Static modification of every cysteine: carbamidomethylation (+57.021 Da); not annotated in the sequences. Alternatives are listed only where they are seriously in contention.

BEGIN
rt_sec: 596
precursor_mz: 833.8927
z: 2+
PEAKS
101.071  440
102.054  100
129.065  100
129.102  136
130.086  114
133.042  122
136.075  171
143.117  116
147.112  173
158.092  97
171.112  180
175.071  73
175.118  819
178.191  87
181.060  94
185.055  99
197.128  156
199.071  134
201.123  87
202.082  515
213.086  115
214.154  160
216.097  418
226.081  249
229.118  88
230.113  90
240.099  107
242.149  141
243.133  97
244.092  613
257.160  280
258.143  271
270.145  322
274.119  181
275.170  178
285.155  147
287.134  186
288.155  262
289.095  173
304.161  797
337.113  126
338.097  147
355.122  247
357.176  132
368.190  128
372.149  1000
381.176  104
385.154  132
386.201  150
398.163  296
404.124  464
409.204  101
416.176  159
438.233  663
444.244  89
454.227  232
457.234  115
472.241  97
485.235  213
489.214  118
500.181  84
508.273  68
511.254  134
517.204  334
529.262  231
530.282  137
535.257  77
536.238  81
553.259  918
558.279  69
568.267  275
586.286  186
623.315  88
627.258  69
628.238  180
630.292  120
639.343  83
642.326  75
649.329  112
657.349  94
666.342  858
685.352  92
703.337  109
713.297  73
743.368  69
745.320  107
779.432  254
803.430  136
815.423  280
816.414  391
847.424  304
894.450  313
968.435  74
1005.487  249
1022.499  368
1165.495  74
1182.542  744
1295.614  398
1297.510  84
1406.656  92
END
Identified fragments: b3 = 372.15, y4 = 553.26, y5 = 666.34, y9 = 1182.54, y3 = 438.23, b2 = 244.09, CQD internal = 404.12, immonium Q = 101.07, a2 = 216.10, y10 = 1295.61, y8 = 1022.50, LCQD internal = 517.20, y7 = 894.45, y2-H2O = 257.16, y2-NH3 = 258.14, y6 = 779.43, y8-NH3 = 1005.49, b2-H2O = 226.08, b3-NH3 = 355.12, b4 = 485.24, LC internal = 274.12, b5-NH3 = 628.24, y2 = 275.17, CQ internal = 289.10, y1 = 147.11, immonium Y = 136.08, QL-CO internal = 214.15, QL internal = 242.15, y1-H2O = 129.10, QDI internal = 357.18, immonium C(cam) = 133.04, y1-NH3 = 130.09, y11-H2O²⁺ = 703.34, immonium E = 102.05, y11-NH3 = 1406.66, DI internal = 229.12, DI-CO internal = 201.12, y4-NH3 = 536.24, b5-H2O = 627.26
Leading candidate: NEQLCQDIIDYQK
Estimated confidence: 99%
Alternative assignments: none
PTMs: only the fixed ones
Calculated monoisotopic mass: 1665.7668 Da
Precursor error: +2.4 ppm
Cleavages seen: 11 of 12
Observed mass: 1665.771 Da
Order taken from the database: N1-E2

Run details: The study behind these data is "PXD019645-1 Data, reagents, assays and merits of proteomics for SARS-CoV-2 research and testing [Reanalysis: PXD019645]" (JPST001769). Proteins were proteolysed with trypsin. The mass spectrometer was Orbitrap Fusion Lumos.